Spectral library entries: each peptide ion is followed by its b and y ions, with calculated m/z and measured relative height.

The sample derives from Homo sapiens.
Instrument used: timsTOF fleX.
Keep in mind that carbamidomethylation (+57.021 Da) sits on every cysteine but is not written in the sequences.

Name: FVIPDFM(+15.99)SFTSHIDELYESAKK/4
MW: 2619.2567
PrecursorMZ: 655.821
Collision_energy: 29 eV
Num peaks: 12
360.228 954 b3
572.308 850 b5
598.314 641 y10^2+
666.843 760 y11^2+
719.376 641 b6
760.883 895 y13^2+
834.417 969 y14^2+
877.933 999 y15^2+
967.509 760 y8
1082.536 611 y9
1131.025 716 y19^2+
1195.620 164 y10

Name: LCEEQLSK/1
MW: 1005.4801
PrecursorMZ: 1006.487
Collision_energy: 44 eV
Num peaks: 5
403.165 676 b3
475.287 661 y4
532.207 999 b4
604.330 720 y5
860.382 676 b7

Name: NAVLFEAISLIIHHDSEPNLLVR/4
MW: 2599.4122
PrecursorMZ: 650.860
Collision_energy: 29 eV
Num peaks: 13
500.355 703 y4
658.839 943 y11^2+
674.351 281 b6
715.381 971 y12^2+
828.465 492 y14^2+
871.981 689 y15^2+
928.523 647 y16^2+
945.504 689 b9
1028.563 872 y18^2+
1051.039 999 b19^2+
1102.097 591 y19^2+
1164.123 506 b21^2+
1179.612 295 y10

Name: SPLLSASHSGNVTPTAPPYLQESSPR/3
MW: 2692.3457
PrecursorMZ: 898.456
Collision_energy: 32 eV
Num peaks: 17
298.176 383 b3
526.262 859 b11^2+
587.299 784 y10^2+
622.817 738 y11^2+
626.320 999 b13^2+
721.867 971 y13^2+
760.889 700 b16^2+
772.391 373 y14^2+
809.415 336 b17^2+
939.473 373 b19^2+
1150.585 112 b12
1168.082 243 b23^2+
1173.590 411 y10
1251.633 579 b13
1442.727 355 y13
1449.733 411 b15
1520.770 290 b16